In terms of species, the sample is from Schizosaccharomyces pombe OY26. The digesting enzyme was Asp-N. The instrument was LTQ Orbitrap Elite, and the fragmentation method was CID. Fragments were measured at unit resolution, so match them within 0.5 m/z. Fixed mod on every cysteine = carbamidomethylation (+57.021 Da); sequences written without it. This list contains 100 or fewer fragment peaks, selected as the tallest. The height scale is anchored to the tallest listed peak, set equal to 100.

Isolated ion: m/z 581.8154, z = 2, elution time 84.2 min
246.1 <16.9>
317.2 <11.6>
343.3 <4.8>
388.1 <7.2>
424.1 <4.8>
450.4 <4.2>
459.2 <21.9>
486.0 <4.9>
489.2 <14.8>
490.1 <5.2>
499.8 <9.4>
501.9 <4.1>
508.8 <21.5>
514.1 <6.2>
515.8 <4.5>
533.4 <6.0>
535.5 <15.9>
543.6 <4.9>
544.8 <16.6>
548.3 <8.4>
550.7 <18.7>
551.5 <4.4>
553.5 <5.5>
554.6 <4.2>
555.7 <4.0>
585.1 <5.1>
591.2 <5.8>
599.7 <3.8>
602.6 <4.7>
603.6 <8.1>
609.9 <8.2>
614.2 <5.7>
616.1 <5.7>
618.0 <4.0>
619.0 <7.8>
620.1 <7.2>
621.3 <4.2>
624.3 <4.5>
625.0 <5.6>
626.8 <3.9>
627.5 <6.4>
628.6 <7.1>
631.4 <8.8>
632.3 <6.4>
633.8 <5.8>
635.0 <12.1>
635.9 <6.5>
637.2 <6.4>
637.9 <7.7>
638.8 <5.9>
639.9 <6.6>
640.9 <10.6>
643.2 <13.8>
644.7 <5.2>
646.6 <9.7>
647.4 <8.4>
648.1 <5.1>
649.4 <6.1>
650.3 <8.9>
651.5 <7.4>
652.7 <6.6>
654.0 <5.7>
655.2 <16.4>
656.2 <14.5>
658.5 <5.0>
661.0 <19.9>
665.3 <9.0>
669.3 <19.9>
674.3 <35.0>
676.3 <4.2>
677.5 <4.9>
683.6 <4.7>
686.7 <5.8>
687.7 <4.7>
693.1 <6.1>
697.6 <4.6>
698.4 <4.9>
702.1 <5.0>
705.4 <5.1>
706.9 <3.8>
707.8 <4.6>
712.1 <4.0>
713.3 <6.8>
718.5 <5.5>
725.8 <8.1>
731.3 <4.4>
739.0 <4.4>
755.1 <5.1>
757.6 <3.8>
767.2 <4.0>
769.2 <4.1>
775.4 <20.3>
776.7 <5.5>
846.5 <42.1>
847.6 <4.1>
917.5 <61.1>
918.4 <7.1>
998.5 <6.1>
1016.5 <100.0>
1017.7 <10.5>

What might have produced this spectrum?
1. DAFRLATAAVQ: confident

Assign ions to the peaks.
246.1 (y(2)), 317.2 (y(3)), 459.2 (b(9)++), 489.2 (y(5)), 508.8 (b(10)++), 674.3 (b(6)), 775.4 (b(7)), 846.5 (b(8)), 847.6 (b(8) isotope), 917.5 (b(9)), 918.4 (b(9) isotope), 1016.5 (b(10)), 1017.7 (b(10) isotope)

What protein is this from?
Probable 5-methyltetrahydropteroyltriglutamate--homocysteine methyltransferase (met26, Q9UT19), residues 634 to 644.

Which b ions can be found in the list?
b6, b7, b8, b9 and b10.

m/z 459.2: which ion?
m/z 459.2, ion b(9)++, the first 9 residues (DAFRLATAA), charge 2+.